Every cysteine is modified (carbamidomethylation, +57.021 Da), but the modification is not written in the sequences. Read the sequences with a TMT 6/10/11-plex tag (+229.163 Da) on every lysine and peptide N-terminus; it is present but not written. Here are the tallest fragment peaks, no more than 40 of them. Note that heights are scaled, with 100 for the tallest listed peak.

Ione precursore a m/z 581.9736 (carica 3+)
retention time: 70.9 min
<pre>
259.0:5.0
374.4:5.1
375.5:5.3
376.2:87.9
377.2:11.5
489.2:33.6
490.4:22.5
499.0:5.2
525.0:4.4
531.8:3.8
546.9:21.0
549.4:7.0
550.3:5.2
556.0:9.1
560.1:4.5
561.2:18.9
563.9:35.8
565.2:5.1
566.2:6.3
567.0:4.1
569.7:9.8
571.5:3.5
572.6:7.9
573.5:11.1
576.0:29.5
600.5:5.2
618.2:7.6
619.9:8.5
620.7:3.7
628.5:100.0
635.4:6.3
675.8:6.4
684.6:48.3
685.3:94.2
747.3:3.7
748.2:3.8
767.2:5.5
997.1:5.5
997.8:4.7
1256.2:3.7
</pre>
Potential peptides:
#1 VFCMTEEELK (prob. 0.99)
PTMs: only the fixed ones; Formula: C71[13C]8H128N14[15N]2O23S2; Monoisotopic mass: 1742.8989 Da; Precursor error: +0.1 ppm; Matched intensity: 62%; Taxon: Mus musculus; Precursor neutral mass: 1742.899 Da; Residues whose order the peaks leave open: V1-M4, T5-E6
Peaks accounted for: 628.5 b8(2+), 685.3 b9(2+), 376.2 y1, 563.9 b7(2+), 489.2 y2 or y6(2+), 576.0 precursor-H2O(3+), 377.2 y1 iso1, 675.8 b9-H2O(2+), 767.2 b4, 499.0 b6(2+), 747.3 y4

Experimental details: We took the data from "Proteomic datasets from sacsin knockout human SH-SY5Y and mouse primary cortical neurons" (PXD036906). The sample under study is from Mus musculus. The proteins had been digested by trypsin. Which fragmentation method? CID. Fragment tolerance: 0.5 m/z.